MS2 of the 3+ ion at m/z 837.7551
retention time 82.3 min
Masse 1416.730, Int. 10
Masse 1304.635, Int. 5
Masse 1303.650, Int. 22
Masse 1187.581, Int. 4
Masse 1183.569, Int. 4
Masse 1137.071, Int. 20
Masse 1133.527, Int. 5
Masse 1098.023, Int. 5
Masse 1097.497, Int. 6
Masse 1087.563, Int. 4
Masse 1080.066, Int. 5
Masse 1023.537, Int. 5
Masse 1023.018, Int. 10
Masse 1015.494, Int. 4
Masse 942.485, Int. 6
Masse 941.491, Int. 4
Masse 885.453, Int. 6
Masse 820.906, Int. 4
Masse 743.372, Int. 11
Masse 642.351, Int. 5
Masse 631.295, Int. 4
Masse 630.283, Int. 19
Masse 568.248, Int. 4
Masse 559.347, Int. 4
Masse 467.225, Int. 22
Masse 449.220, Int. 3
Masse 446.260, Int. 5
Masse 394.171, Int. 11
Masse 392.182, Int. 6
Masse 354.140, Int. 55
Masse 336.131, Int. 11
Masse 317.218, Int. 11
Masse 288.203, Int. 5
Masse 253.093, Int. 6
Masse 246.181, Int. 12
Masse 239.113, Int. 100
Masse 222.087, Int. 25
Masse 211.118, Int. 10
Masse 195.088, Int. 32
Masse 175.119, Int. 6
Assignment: THDLYIQSHISENREEIEAVK (0.99)
Calculated mass: 2510.2401 Da | Cleavages seen: 13 of 20 | Source protein: Guanine deaminase (Gda, Q9R111) | Location: 232-252 | Neutral mass: 2510.243 Da
Peak assignments:
Masse 1416.730, Int. 10 <y12>
Masse 1304.635, Int. 5 <unassigned>
Masse 1303.650, Int. 22 <y11>
Masse 1187.581, Int. 4 <unassigned>
Masse 1183.569, Int. 4 <unassigned>
Masse 1137.071, Int. 20 <y19^2>
Masse 1133.527, Int. 5 <b19^2>
Masse 1098.023, Int. 5 <b18^2>
Masse 1097.497, Int. 6 <unassigned>
Masse 1087.563, Int. 4 <y9>
Masse 1080.066, Int. 5 <unassigned>
Masse 1023.537, Int. 5 <unassigned>
Masse 1023.018, Int. 10 <y17^2>
Masse 1015.494, Int. 4 <unassigned>
Masse 942.485, Int. 6 <unassigned>
Masse 941.491, Int. 4 <y16^2>
Masse 885.453, Int. 6 <unassigned>
Masse 820.906, Int. 4 <y14^2>
Masse 743.372, Int. 11 <b6>
Masse 642.351, Int. 5 <unassigned>
Masse 631.295, Int. 4 <unassigned>
Masse 630.283, Int. 19 <b5>
Masse 568.248, Int. 4 <unassigned>
Masse 559.347, Int. 4 <y5>
Masse 467.225, Int. 22 <b4>
Masse 449.220, Int. 3 <unassigned>
Masse 446.260, Int. 5 <y4>
Masse 394.171, Int. 11 <unassigned>
Masse 392.182, Int. 6 <internal DLY>
Masse 354.140, Int. 55 <b3>
Masse 336.131, Int. 11 <b3-18>
Masse 317.218, Int. 11 <y3>
Masse 288.203, Int. 5 <unassigned>
Masse 253.093, Int. 6 <internal HD>
Masse 246.181, Int. 12 <y2>
Masse 239.113, Int. 100 <b2>
Masse 222.087, Int. 25 <unassigned>
Masse 211.118, Int. 10 <a2>
Masse 195.088, Int. 32 <unassigned>
Masse 175.119, Int. 6 <unassigned>

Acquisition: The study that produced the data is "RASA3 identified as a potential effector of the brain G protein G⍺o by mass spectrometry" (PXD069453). Sampled organism(s): Mus musculus. Conditions of this sample: material: whole brain lysate immunoprecipitate; treatment: anti-Gαo IP, GTPγS; dose: 100 µM nucleotide; extract: gel plug in-gel tryptic digest. Proteolysis was carried out with trypsin. Instrument: Q Exactive Plus.